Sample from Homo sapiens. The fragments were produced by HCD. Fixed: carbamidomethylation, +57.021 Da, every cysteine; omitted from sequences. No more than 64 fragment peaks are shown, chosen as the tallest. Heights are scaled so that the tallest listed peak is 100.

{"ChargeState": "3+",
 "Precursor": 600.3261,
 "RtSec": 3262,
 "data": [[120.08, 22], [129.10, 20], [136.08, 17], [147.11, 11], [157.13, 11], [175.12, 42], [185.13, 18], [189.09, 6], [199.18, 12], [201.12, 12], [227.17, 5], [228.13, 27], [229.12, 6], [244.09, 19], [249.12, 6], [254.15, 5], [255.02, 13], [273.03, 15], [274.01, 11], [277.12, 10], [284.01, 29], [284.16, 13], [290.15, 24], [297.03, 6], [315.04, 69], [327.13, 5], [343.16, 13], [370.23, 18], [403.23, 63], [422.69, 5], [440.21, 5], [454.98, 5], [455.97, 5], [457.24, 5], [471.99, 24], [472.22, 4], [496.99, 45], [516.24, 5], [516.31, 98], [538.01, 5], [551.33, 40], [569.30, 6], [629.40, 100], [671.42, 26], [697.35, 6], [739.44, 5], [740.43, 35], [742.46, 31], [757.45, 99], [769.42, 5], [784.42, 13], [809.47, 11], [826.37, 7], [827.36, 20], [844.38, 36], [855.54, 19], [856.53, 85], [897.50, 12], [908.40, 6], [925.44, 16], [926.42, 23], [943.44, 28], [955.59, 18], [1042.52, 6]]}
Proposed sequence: LASANGNSEVVQLLLDR 0.99
Mods: none
Chemical formula: C76H131N23O27
Calculated mass: 1797.9585 Da
Order not fixed by the main ion series: L1-A2, S3-N5, G6-E9
Marked peaks:
157.13 → a(2)
175.12 → y(1)
185.13 → b(2)
199.18 → int(LL-CO)
201.12 → int(EV-CO)
227.17 → int(LL)
228.13 → int(VQ)
229.12 → int(EV)
254.15 → b(3)-H2O
290.15 → y(2)
370.23 → y(6)-H2O++
403.23 → y(3)
440.21 → b(5)-NH3
457.24 → b(5)
516.31 → y(4)
629.40 → y(5)
739.44 → y(6)-H2O
740.43 → y(6)-NH3
757.45 → y(6)
826.37 → b(9)-H2O
827.36 → b(9)-NH3
844.38 → b(9)
856.53 → y(7)
925.44 → b(10)-H2O
926.42 → b(10)-NH3
943.44 → b(10)
955.59 → y(8)
1042.52 → b(11)